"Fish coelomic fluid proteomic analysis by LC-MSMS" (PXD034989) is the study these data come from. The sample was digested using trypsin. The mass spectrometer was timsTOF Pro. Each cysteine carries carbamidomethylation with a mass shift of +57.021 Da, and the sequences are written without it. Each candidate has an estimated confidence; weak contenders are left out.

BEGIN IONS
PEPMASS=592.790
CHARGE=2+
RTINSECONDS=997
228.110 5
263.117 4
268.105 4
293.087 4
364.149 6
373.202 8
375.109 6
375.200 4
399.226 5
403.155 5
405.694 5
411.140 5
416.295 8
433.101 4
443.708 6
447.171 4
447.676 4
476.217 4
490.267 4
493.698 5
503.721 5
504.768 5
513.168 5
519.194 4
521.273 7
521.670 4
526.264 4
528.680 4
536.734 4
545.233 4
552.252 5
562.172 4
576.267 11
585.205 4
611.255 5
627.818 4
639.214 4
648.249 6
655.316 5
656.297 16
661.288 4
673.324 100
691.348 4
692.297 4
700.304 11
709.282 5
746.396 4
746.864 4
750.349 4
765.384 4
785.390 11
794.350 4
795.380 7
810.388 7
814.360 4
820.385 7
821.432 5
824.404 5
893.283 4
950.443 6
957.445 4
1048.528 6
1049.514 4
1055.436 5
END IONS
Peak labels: y6 576.267, y7 +P 673.324, y8 +H 810.388, y8++ 405.694, y9 +F 957.445, b3 +INF 375.200, b8 824.404, y7-H2O 655.316, y7-NH3 656.297, b7-NH3 750.349
Proposed peptide: INFHPSAGGER
Reliability: firm, 99%
Formula: C51H77N17O16
Calculated mass: 1183.5734 Da
Share of listed intensity explained: 38%
Cleavages seen: 5 of 10
Precursor neutral mass: 1183.565 Da
Order not fixed by the main ion series: I1-N2, S6-G8, G9-R11